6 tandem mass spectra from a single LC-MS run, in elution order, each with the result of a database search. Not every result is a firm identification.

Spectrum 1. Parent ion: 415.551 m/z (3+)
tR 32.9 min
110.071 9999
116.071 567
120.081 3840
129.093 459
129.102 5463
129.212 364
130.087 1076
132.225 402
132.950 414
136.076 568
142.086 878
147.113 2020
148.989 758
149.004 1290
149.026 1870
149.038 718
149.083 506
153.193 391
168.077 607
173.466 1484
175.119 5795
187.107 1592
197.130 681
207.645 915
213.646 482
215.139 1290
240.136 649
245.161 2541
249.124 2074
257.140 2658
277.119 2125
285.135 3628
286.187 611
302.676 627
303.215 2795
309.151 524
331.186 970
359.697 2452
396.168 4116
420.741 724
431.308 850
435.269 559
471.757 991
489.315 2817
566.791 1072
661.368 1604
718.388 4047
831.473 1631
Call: HFELGGDK[Carboxymethyl]KR
Probability: 0.75
Precursor neutral mass: 1243.631 Da
Fragment annotation: [(110.071, "Imm-H"), (120.081, "Imm-F"), (175.119, "y1+"), (245.161, "y3++"), (249.124, "int. FE-CO"), (257.140, "a2+"), (277.119, "int. FE"), (285.135, "b2+"), (286.187, "y2-NH3+"), (302.676, "y4++"), (303.215, "y2+"), (331.186, "y5++"), (359.697, "y6++"), (396.168, "b3-H2O+"), (471.757, "y8-H2O++"), (489.315, "y3+"), (661.368, "y5+"), (718.388, "y6+"), (831.473, "y7+")]

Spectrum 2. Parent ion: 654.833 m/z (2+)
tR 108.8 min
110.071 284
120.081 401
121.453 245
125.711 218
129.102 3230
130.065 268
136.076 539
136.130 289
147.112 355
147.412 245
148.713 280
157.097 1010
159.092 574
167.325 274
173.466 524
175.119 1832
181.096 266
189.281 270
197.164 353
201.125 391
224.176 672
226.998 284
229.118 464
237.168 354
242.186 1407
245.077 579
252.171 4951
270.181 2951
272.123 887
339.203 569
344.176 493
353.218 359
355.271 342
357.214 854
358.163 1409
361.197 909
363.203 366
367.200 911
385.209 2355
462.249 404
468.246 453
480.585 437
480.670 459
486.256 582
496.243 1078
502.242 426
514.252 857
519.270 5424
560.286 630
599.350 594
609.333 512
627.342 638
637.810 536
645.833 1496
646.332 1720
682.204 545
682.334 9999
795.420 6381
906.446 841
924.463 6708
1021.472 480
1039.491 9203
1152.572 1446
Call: [Formyl]-KLDELYGTWR
Probability: 0.80
Other contenders: K[Formyl]LDELYGTWR (0.10)
The doubt is over which residue is modified.
Source protein: Large ribosomal subunit protein uL4 (RPL4, P36578)
Precursor neutral mass: 1307.651 Da
Fragment annotation (first sequence): [(129.102, "a1+"), (136.076, "Imm-Y"), (157.097, "b1+"), (159.092, "Imm-W"), (175.119, "y1+"), (201.125, "int. LD-CO"), (229.118, "int. LD"), (242.186, "a2+"), (245.077, "int. DE"), (252.171, "b2-H2O+"), (270.181, "b2+"), (344.176, "y2-NH3+"), (357.214, "a3+"), (358.163, "int. LDE"), (361.197, "y2+"), (367.200, "b3-H2O+"), (385.209, "b3+"), (462.249, "y3+"), (486.256, "a4+"), (496.243, "b4-H2O+"), (502.242, "y4-NH3+"), (514.252, "b4+"), (519.270, "y4+"), (609.333, "b5-H2O+"), (627.342, "b5+"), (645.833, "p-H2O++"), (646.332, "p-NH3++"), (682.334, "y5+"), (795.420, "y6+"), (906.446, "y7-H2O+"), (924.463, "y7+"), (1021.472, "y8-H2O+"), (1039.491, "y8+"), (1152.572, "y9+")]

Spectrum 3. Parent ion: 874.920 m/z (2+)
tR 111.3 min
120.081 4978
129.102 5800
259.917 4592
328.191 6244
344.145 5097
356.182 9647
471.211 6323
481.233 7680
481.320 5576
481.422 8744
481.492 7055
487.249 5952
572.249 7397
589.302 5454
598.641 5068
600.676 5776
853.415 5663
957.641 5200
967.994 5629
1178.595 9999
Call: [Formyl]-VDIDTPDIDIHGPEGK
Probability: 0.40
Precursor neutral mass: 1747.825 Da
Fragment annotation: [(129.102, "y1-H2O+"), (328.191, "a3+"), (344.145, "int. DID"), (356.182, "b3+"), (471.211, "b4+"), (487.249, "y5+"), (572.249, "b5+"), (589.302, "y11++")]

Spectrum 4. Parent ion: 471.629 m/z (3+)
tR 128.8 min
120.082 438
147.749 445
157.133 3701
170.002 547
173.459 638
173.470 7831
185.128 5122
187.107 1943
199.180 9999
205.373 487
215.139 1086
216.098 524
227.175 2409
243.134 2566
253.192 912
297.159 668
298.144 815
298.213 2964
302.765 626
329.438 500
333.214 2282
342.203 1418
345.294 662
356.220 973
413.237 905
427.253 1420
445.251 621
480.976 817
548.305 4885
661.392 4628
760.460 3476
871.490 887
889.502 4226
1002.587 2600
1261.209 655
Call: LIALLEVLSQKK[Carboxymethyl]
Probability: 0.55
Other contenders: LIALLEVLSQK[Carboxymethyl]K (0.20)
The doubt is over which residue is modified.
Precursor neutral mass: 1411.865 Da
Fragment annotation (first sequence): [(157.133, "int. IA-CO"), (185.128, "int. IA"), (187.107, "y1-H2O+"), (199.180, "a2+"), (215.139, "int. LE-CO"), (216.098, "int. SQ"), (227.175, "b2+"), (243.134, "int. LE"), (298.213, "b3+"), (333.214, "y2+"), (342.203, "int. LEV"), (356.220, "int. LLE"), (427.253, "int. ALLE"), (445.251, "y7++"), (548.305, "y4+"), (661.392, "y5+"), (760.460, "y6+"), (871.490, "y7-H2O+"), (889.502, "y7+"), (1002.587, "y8+")]

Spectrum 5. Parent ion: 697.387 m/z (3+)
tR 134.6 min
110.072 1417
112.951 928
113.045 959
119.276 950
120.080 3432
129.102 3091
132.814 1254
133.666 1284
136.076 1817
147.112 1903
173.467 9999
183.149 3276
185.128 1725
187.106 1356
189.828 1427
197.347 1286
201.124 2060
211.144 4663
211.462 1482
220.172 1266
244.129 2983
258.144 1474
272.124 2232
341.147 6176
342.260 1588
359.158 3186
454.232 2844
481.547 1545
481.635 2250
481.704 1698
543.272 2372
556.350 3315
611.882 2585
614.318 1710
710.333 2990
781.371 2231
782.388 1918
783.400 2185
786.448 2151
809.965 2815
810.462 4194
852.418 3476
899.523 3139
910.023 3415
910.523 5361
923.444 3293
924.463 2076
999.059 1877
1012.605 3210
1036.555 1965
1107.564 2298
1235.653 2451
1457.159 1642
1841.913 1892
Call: [Formyl]-SGVSLAALKKALAAAGYDVEK
Probability: 0.80
Other contenders: S[Formyl]GVSLAALKKALAAAGYDVEK (0.10)
The doubt is over which residue is modified.
Precursor neutral mass: 2089.139 Da
Fragment annotation (first sequence): [(129.102, "y1-H2O+"), (136.076, "Imm-Y"), (147.112, "y1+"), (244.129, "a3+"), (258.144, "y2-H2O+"), (272.124, "b3+"), (341.147, "b4-H2O+"), (359.158, "b4+"), (454.232, "b5-H2O+"), (543.272, "b6+"), (614.318, "b7+"), (710.333, "y6+"), (781.371, "y7+"), (809.965, "y16++"), (810.462, "y16++ isotope"), (852.418, "y8+"), (910.023, "y18++"), (910.523, "y18++ isotope"), (923.444, "y9+"), (1107.564, "y11+"), (1235.653, "y12+")]

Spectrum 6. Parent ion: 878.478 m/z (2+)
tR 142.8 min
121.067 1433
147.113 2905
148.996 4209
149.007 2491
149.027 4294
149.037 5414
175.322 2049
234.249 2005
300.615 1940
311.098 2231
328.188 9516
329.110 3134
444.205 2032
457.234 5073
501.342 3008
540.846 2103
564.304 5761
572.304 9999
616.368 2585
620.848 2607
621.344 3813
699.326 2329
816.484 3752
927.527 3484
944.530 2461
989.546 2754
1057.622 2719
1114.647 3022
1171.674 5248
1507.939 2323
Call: [Formyl]-SVIEQGGIQTVDQLIK
Probability: 0.90
Backbone bonds with an ion: 10 of 15
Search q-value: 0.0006
Source protein: Programmed cell death 6-interacting protein (PDCD6IP, Q8WUM4)
Precursor neutral mass: 1754.941 Da
Residues whose order the peaks leave open: S1-I3, T10-V11, Q13-I15
Fragment annotation: [(147.113, "y1+"), (328.188, "b3+"), (457.234, "b4+"), (501.342, "y4+"), (616.368, "y5+"), (699.326, "b7+"), (816.484, "y7+"), (927.527, "y8-NH3+"), (944.530, "y8+"), (1057.622, "y9+"), (1114.647, "y10+"), (1171.674, "y11+")]

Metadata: Sample organism: Homo sapiens. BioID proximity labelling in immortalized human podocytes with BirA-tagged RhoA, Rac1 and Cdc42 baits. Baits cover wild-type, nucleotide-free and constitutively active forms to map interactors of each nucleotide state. Digestion was done with trypsin. Note that the instrument was Orbitrap Fusion.